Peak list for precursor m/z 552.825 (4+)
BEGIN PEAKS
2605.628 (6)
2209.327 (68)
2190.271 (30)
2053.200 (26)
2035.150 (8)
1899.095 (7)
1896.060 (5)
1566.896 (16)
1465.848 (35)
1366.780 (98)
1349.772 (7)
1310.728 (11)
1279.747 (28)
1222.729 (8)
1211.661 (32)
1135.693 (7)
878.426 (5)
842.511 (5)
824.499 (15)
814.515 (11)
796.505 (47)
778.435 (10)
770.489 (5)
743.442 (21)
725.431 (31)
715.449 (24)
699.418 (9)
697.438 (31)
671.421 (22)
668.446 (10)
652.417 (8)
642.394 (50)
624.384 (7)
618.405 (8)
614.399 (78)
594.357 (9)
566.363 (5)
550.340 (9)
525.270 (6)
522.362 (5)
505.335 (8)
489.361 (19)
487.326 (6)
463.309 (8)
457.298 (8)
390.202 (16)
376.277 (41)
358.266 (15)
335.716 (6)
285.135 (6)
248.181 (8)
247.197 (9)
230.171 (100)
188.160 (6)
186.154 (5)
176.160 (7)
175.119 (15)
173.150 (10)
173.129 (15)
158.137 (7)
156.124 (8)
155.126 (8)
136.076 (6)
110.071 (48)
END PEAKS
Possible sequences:
* [TMT6plex]-KFHTVSGSK[TMT6plex]C[Carbamidomethyl]EIK[TMT6plex] | 0.90
* K[TMT6plex]FHTVSGSK[TMT6plex]C[Carbamidomethyl]EIK[TMT6plex] | 0.05
Localization is not certain.
Chemical formula: C90[13C]12H169N22[15N]3O26S | Share of listed intensity explained: 57% | Backbone bonds with an ion: 12 of 12 | Source protein: Heterogeneous nuclear ribonucleoprotein A/B (HNRNPAB, Q99729) | Protein's organism: Homo sapiens | Precursor neutral mass: 2207.271 Da | Order not fixed by the main ion series: none
Annotated peaks (first sequence):
110.071,Imm-H
230.171,whole tag
285.135,int. FH
358.266,b1
376.277,y1
487.326,b2-H2O
489.361,y2
505.335,b2
614.399,a3
618.405,y3
624.384,b3-H2O
642.394,b3
715.449,a4
725.431,b4-H2O
743.442,b4
778.435,y4
814.515,a5
824.499,b5-H2O
842.511,b5
1135.693,y5
1222.729,y6
1279.747,y7
1366.780,y8
1465.848,y9
1566.896,y10

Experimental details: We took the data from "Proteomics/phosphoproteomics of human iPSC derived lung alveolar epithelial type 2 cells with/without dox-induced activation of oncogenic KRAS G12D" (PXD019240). Taxonomy: Homo sapiens. Proteolysis: trypsin. Instrument used: Q Exactive HF-X. The software merged each recognised isotope cluster into one peak at charge 1.